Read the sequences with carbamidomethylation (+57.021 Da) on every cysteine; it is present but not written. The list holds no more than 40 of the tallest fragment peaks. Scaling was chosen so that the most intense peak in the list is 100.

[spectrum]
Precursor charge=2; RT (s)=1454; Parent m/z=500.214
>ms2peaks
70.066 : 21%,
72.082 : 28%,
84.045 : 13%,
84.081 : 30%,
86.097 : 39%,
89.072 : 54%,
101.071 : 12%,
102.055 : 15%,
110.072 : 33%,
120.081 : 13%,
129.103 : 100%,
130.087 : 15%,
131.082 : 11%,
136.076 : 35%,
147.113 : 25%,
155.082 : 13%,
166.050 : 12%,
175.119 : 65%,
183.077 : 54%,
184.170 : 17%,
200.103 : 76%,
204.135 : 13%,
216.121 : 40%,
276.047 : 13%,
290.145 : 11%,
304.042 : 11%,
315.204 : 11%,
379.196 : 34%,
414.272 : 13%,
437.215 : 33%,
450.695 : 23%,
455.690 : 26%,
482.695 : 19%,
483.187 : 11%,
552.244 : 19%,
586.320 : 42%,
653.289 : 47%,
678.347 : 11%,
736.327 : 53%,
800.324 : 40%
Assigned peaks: y1 +R (175.119), y2 +D (290.145), y3 +F (437.215), y4 +D (552.244), y5 +T (653.289), y6 +M(+15.99) (800.324), b2 +AQ (200.103), y6-CH4SO (736.327), y7-H2O++ (455.690), b2-NH3 (183.077), Q-NH3 immonium (84.045), Q immonium (101.071), F immonium (120.081)
Peptide matches:
- AQM(+15.99)TDFDR [0.99]
Explained intensity: 40%
Cleavages seen: 6 of 7
Measured neutral mass: 998.413 Da
Stretches of unproven order: A1-Q2

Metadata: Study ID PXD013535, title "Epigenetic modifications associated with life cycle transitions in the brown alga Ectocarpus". Sample species: Ectocarpus siliculosus. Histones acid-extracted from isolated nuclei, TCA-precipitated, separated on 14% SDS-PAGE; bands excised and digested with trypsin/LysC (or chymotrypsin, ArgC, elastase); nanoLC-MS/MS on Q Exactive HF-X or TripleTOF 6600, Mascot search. Protein cleavage by trypsin. Acquisition: HCD on Q Exactive HF-X.